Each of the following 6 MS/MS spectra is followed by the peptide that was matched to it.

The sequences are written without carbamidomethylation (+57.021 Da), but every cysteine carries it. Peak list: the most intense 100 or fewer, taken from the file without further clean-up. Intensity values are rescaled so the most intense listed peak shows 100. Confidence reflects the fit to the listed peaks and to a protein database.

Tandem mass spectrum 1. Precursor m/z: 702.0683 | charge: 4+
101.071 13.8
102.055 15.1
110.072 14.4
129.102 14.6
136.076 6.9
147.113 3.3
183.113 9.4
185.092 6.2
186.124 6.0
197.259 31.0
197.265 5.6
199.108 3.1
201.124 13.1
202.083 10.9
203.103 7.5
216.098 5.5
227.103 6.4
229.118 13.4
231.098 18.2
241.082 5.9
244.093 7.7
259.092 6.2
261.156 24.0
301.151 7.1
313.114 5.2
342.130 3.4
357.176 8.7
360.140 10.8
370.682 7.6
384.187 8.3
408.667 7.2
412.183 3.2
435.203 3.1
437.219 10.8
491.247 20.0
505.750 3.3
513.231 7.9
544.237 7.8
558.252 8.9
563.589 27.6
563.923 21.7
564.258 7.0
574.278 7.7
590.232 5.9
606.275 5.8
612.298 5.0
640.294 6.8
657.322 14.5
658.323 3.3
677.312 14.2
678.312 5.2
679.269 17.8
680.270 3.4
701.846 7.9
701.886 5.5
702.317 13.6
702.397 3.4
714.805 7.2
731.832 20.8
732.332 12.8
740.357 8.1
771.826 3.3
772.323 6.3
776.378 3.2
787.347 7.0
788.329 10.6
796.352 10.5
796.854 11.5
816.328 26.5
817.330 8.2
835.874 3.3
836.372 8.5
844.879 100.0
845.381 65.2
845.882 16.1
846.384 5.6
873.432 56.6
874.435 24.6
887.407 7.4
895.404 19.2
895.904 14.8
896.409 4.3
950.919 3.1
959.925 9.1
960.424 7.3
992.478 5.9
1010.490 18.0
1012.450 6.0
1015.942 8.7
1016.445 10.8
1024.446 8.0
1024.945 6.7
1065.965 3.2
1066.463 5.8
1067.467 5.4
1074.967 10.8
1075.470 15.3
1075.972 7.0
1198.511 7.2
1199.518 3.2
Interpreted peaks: y1 +K at 147.113 | y2 +N at 261.156 | y4 +TE at 491.247 | y5 +D at 606.275 | y6 +A at 677.312 | y7 +V at 776.378 | y8 +P at 873.432 | y8^2+ at 437.219 | y9 +H at 1010.490 | y9^2+ at 505.750 | y10^2+ +H at 574.278 | y13^2+ +GEE at 731.832 | y14^2+ +E at 796.352 | y15^2+ +P at 844.879 | y15^3+ at 563.589 | y16^2+ +T at 895.404 | y17^2+ +E at 959.925 | y18^2+ +E at 1024.446 | y19^2+ +T at 1074.967 | b2 +LD at 229.118 | b3 +Q at 357.176 | b5 +SN at 558.252 | b6 +V at 657.322 | b8 +TE at 887.407 | y1-H2O at 129.102 | y9-H2O at 992.478 | y14-H2O^2+ at 787.347 | y15-H2O^2+ at 835.874 | y15-NH3^2+ at 836.372 | y17-H2O^2+ at 950.919 | y18-NH3^2+ at 1015.942 | y19-H2O^2+ at 1065.965 | y19-NH3^2+ at 1066.463 | b7-H2O at 740.357 | a2 at 201.124 | int(TP) at 199.108 | int(SN) at 202.083 | int(TE-CO) at 203.103 | int(QS) at 216.098 | int(PE) at 227.103 | int(TE) at 231.098 | int(EE-H2O) at 241.082 | int(DQ) at 244.093 | int(EE) at 259.092 | int(SNV) at 301.151 | int(TEE-H2O) at 342.130 | int(TEE) at 360.140 | int(PEGEEH) at 679.269 | imm. Q at 101.071 | imm. E at 102.055 | imm. H at 110.072 | y15^3+ 13C at 563.923 | y15^3+ 13C2 at 564.258 | b6 13C at 658.323 | y6 13C at 678.312 | int(PEGEEH) 13C at 680.270 | y13^2+ 13C at 732.332 | y14^2+ 13C at 796.854 | y15^2+ 13C at 845.381 | y15^2+ 13C2 at 845.882 | y15^2+ 13C3 at 846.384 | y8 13C at 874.435 | y16^2+ 13C at 895.904 | y16^2+ 13C2 at 896.409 | y17^2+ 13C at 960.424 | y18-NH3^2+ 13C at 1016.445 | y18^2+ 13C at 1024.945 | y19^2+ 13C at 1075.470 | y19^2+ 13C2 at 1075.972
Match: LDQSNVTEETPEGEEHHPVADTENK
Confidence in the match: very strong, 99%
Alternative assignments: none
Intensity explained: 79%
Measured neutral mass: 2804.244 Da

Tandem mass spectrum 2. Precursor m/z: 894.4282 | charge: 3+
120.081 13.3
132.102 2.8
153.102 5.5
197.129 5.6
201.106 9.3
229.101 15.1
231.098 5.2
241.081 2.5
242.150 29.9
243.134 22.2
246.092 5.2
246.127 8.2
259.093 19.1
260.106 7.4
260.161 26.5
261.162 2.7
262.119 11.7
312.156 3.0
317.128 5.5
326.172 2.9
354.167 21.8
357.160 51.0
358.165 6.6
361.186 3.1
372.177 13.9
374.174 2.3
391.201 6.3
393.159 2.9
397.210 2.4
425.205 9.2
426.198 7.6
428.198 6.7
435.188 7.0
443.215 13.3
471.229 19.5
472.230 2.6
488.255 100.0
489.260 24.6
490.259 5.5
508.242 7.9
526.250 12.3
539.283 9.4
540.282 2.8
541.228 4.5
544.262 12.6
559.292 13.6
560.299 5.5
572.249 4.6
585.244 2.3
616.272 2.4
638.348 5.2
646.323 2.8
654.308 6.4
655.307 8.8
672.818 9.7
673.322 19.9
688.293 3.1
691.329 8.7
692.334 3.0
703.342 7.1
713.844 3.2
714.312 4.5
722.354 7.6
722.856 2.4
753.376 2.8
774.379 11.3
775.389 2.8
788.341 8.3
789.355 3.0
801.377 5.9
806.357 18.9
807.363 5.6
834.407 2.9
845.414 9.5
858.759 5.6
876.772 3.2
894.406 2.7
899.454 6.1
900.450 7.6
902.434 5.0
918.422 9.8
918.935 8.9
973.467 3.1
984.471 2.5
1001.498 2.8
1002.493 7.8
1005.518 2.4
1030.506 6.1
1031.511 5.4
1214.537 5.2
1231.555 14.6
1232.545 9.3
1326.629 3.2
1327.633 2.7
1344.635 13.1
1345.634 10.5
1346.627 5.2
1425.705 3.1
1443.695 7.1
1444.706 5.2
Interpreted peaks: y1 +L at 132.102 | y2 +Q at 260.161 | y3 +M at 391.201 | y4 +P at 488.255 | y5 +A at 559.292 | y6 +S at 646.323 | y7 +G at 703.342 | y8 +A at 774.379 | y9 +A at 845.414 | b2 +EE at 259.093 | b3 +L at 372.177 | b4 +A at 443.215 | b5 +T at 544.262 | b6 +F at 691.329 | b7 +D at 806.357 | b11 at 1231.555 | b12 +I at 1344.635 | b13 +V at 1443.695 | y2-H2O at 242.150 | y2-NH3 at 243.134 | y3-NH3 at 374.174 | y4-NH3 at 471.229 | b2-H2O at 241.081 | b3-H2O at 354.167 | b4-H2O at 425.205 | b5-H2O at 526.250 | b6-H2O at 673.322 | b7-H2O at 788.341 | b9-H2O at 984.471 | b12-H2O at 1326.629 | b13-H2O at 1425.705 | a2 at 231.098 | int(PV) at 197.129 | int(PM-CO) at 201.106 | int(PM) at 229.101 | int(NM) at 246.092 | int(MQ) at 260.106 | int(FN) at 262.119 | int(DPV) at 312.156 | int(NMA) at 317.128 | int(PMQ) at 357.160 | int(VFN) at 361.186 | int(FNM) at 393.159 | int(PVDN) at 426.198 | int(APMQ) at 428.198 | int(ATFD) at 435.188 | int(PVDNI) at 539.283 | int(PVDNIV) at 638.348 | imm. F at 120.081 | y2 13C at 261.162 | int(PMQ) 13C at 358.165 | y4-NH3 13C at 472.230 | y4 13C at 489.260 | y4 13C2 at 490.259 | int(PVDNI) 13C at 540.282 | y5 13C at 560.299 | b6 13C at 692.334 | y8 13C at 775.389 | b7 13C at 807.363 | b12-H2O 13C at 1327.633 | b12 13C at 1345.634 | b12 13C2 at 1346.627 | b13 13C at 1444.706
Match: EELATFDPVDNIVFNMAAGSAPMQL with an M+1 precursor
Confidence in the match: strong, 90%
Alternative assignments: none
Intensity explained: 79%
Measured neutral mass: 2680.263 Da (M+1 peak)

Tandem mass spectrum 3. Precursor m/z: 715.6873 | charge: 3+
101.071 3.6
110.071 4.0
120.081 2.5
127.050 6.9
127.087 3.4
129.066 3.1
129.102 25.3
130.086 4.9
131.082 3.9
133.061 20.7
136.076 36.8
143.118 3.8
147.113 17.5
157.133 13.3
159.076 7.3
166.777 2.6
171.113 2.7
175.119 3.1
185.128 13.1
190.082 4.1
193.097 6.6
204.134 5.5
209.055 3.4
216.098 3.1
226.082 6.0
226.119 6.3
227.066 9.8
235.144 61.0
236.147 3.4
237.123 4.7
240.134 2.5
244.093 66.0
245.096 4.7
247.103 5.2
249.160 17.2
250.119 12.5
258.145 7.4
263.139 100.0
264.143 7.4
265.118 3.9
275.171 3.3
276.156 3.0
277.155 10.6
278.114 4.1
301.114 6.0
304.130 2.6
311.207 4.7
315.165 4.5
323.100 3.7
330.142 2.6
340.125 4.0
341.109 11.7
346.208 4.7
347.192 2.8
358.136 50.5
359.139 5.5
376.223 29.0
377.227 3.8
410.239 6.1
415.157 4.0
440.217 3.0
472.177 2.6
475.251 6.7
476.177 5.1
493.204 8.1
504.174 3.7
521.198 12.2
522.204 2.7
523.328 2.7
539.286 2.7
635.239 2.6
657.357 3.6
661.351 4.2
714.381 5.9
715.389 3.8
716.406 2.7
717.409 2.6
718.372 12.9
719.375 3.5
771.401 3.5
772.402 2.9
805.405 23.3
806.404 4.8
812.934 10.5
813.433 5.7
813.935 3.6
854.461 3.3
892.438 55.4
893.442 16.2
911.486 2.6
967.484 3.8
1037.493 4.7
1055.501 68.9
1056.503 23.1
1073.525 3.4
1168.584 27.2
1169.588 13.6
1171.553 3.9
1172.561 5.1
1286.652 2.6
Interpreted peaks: y1 +K at 147.113 | y2 +Q at 275.171 | y3 +A at 346.208 | y4 +E at 475.251 | y6 +SV at 661.351 | y7 +G at 718.372 | y8 +S at 805.405 | y9 +S at 892.438 | y10 +Y at 1055.501 | y11 +I at 1168.584 | y1-H2O at 129.102 | y1-NH3 at 130.086 | y2-NH3 at 258.145 | y10-H2O at 1037.493 | y14-NH3^2+ at 771.401 | int(VYI) at 376.223 | int(YIY) at 440.217 | int(VYIY) at 539.286 | imm. Q at 101.071 | imm. Y at 136.076 | int(VYI) 13C at 377.227 | y7 13C at 719.375 | y8 13C at 806.404 | y9 13C at 893.442 | y10 13C at 1056.503 | y11 13C at 1169.588
Match: [Acetyl]-REAGMKVYIYSSGSVEAQK
Confidence in the match: strong, 90%
Alternative assignments: none
Intensity explained: 38%
Measured neutral mass: 2144.040 Da

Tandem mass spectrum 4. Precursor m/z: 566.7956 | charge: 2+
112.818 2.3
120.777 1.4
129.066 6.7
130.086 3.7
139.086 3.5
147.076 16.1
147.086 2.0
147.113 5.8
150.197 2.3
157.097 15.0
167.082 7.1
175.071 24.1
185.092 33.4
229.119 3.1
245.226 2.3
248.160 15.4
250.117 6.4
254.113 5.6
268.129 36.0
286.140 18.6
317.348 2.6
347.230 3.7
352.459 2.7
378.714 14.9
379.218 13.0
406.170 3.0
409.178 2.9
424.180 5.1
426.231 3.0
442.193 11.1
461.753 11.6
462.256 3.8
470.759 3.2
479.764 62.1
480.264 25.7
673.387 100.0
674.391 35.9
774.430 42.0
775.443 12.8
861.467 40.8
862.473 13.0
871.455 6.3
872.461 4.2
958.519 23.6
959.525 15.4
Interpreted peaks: y1 +K at 147.113 | y2 +T at 248.160 | y3 +V at 347.230 | y6 +PTQ at 673.387 | y7 +T at 774.430 | y8 +S at 861.467 | y9 +P at 958.519 | y9^2+ at 479.764 | b2 +SS at 175.071 | y1-NH3 at 130.086 | y7-H2O^2+ at 378.714 | y9-H2O^2+ at 470.759 | b3-H2O at 254.113 | b5-H2O at 442.193 | a2 at 147.076 | int(SP-CO) at 157.097 | int(SP-H2O) at 167.082 | int(SP) at 185.092 | int(PST-H2O) at 268.129 | int(PST) at 286.140 | y7-H2O^2+ 13C at 379.218 | y9^2+ 13C at 480.264 | y6 13C at 674.391 | y8 13C at 862.473 | y9 13C at 959.525
Match: SSPSTPTQVTK
Confidence in the match: very strong, 99%
Alternative assignments: none
Intensity explained: 87%
Measured neutral mass: 1131.577 Da

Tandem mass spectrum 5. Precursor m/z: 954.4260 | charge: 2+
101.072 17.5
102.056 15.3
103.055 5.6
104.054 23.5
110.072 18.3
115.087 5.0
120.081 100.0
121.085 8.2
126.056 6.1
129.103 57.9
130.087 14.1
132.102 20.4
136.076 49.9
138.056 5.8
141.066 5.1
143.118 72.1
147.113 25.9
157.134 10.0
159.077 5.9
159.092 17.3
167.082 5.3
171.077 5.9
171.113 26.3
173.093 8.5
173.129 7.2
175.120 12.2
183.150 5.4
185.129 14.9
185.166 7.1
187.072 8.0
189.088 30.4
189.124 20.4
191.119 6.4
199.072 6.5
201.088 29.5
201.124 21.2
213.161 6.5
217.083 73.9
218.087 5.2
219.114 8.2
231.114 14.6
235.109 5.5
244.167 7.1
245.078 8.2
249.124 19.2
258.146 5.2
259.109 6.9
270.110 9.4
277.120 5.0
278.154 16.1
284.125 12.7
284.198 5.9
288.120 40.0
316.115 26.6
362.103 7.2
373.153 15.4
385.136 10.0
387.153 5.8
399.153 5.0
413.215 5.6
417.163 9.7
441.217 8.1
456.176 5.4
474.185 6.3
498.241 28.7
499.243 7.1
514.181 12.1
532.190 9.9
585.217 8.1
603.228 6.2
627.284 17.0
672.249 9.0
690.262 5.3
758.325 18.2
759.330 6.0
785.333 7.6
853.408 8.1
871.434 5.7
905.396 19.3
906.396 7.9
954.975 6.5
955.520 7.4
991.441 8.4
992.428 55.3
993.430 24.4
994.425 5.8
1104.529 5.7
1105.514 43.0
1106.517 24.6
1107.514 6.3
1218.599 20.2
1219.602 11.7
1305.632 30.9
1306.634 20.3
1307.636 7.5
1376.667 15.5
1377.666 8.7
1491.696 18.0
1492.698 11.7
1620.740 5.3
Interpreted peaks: y1 +K at 147.113 | y2 +M at 278.154 | y3 +Y at 441.217 | y4 +G at 498.241 | y5 +Q[Deamidated] at 627.284 | y6 +M at 758.325 | y7 +F at 905.396 | y8 +S at 992.428 | y9 +L at 1105.514 | y10 +L at 1218.599 | y11 +S at 1305.632 | y12 +A at 1376.667 | y13 +D at 1491.696 | y14 +E at 1620.740 | b2 +SE at 217.083 | b3 +A at 288.120 | b4 +E at 417.163 | b5 +D at 532.190 | b6 +A at 603.228 | b7 +S at 690.262 | y1-H2O at 129.103 | y1-NH3 at 130.087 | b2-H2O at 199.072 | b3-H2O at 270.110 | b4-H2O at 399.153 | b5-H2O at 514.181 | b6-H2O at 585.217 | b7-H2O at 672.249 | b8-H2O at 785.333 | a2 at 189.088 | int(AS-H2O) at 141.066 | int(AS) at 159.077 | int(EA-CO) at 173.093 | int(SL-CO) at 173.129 | int(DA) at 187.072 | int(EA) at 201.088 | int(SL) at 201.124 | int(SF) at 235.109 | int(ED) at 245.078 | int(AED) at 316.115 | int(AEDA) at 387.153 | imm. E at 102.056 | imm. M at 104.054 | imm. F at 120.081 | imm. Y at 136.076 | imm. F 13C at 121.085 | b2 13C at 218.087 | y4 13C at 499.243 | y6 13C at 759.330 | y7 13C at 906.396 | y8 13C at 993.430 | y8 13C2 at 994.425 | y9 13C at 1106.517 | y9 13C2 at 1107.514 | y10 13C at 1219.602 | y11 13C at 1306.634 | y11 13C2 at 1307.636 | y12 13C at 1377.666 | y13 13C at 1492.698
Match: SEAEDASLLSFMQ[Deamidated]GYMK
Confidence in the match: very strong, 99%
Alternative assignments: none
Intensity explained: 70%
Measured neutral mass: 1906.837 Da

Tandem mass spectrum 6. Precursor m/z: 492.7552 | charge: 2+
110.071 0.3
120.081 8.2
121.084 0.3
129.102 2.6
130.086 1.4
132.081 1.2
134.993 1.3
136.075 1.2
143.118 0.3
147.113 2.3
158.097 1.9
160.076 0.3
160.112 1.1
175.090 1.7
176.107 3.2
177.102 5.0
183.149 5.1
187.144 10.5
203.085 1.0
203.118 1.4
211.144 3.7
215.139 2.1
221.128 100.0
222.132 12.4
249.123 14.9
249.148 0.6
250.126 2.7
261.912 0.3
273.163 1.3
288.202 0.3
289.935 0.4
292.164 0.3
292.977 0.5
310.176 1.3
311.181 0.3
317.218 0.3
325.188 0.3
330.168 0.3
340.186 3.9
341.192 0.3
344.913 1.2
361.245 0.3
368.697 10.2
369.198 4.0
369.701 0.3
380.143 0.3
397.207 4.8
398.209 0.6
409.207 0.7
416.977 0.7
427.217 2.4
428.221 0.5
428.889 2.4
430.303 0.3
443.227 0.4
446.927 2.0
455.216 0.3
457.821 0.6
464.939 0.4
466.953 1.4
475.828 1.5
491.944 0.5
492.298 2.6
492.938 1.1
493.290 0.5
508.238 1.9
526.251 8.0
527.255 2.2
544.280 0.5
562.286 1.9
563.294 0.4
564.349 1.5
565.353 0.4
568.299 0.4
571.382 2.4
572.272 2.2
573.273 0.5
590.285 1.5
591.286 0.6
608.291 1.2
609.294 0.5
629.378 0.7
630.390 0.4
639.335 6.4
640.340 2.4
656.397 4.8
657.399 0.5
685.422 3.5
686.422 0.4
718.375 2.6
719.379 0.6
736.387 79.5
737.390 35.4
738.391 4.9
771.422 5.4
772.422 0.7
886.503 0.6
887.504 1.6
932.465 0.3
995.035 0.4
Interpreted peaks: y1 +K at 147.113 | y2 +Y at 310.176 | y3 +S at 397.207 | y4 +E at 526.251 | y5 +L at 639.335 | y6 +P at 736.387 | y6^2+ at 368.697 | b2 +TF at 249.123 | y1-H2O at 129.102 | y1-NH3 at 130.086 | y2-H2O at 292.164 | y4-H2O at 508.238 | y6-H2O at 718.375 | a2 at 221.128 | int(PL-CO) at 183.149 | int(PL) at 211.144 | int(LES) at 330.168 | int(PLE) at 340.186 | int(ESY) at 380.143 | int(PLES) at 427.217 | int(PLESY) at 590.285 | imm. F at 120.081 | imm. Y at 136.075 | imm. F 13C at 121.084 | a2 13C at 222.132 | b2 13C at 250.126 | y2 13C at 311.181 | int(PLE) 13C at 341.192 | y6^2+ 13C at 369.198 | y6^2+ 13C2 at 369.701 | y3 13C at 398.209 | int(PLES) 13C at 428.221 | y4 13C at 527.255 | int(PLESY) 13C at 591.286 | y5 13C at 640.340 | y6-H2O 13C at 719.379 | y6 13C at 737.390 | y6 13C2 at 738.391
Match: TFPLESYK
Confidence in the match: very strong, 99%
Alternative assignments: none
Intensity explained: 80%
Measured neutral mass: 983.496 Da

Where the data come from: The origin of the sample is Homo sapiens. The peptide ions were fragmented by HCD.